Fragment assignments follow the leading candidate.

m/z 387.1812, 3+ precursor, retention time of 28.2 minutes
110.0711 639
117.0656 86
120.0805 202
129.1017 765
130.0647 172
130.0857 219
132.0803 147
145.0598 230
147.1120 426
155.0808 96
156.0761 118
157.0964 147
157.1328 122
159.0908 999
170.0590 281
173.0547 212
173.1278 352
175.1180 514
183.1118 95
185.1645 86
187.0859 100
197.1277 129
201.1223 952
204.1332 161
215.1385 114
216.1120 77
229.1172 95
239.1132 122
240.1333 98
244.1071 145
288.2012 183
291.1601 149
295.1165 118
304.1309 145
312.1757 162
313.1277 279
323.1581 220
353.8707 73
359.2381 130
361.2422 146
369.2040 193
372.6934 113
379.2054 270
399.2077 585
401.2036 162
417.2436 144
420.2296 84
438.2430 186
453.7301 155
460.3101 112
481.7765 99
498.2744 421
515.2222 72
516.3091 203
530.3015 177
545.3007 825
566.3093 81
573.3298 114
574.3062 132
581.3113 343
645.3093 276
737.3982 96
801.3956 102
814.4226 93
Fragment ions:
175.12  y1+
312.18  y2+
399.21  y3+
498.27  y4+
645.31  y5+
323.16  y5++
372.69  y6++
801.40  y7+
401.20  y7++
173.05  b2+
515.22  b5+
581.31  y5-CH4SO+
291.16  y5-CH4SO++
737.40  y7-CH4SO+
369.20  y7-CH4SO++
145.06  a2+
304.13  int. GVM(ox)
110.07  H immonium
159.09  W immonium
Putative peptide: N(deam)GWGVM(ox)VSHR
Confidence: 0.98
Formula: C49H74N16O15S; Monoisotopic mass: 1158.5240 Da; Intensity explained: 39%; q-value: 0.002; Protein match: Enolase (LOC116297526, A0A6P8I1G4); Precursor neutral mass: 1158.522 Da; Order not shown by the fragments: N1-G2

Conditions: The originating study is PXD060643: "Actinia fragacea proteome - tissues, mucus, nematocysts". The sample was obtained from Actinia fragacea. Sample conditions: extract: SDT buffer protein extract, trypsin digest. The sample was digested using trypsin. Acquisition instrument: Q Exactive HF.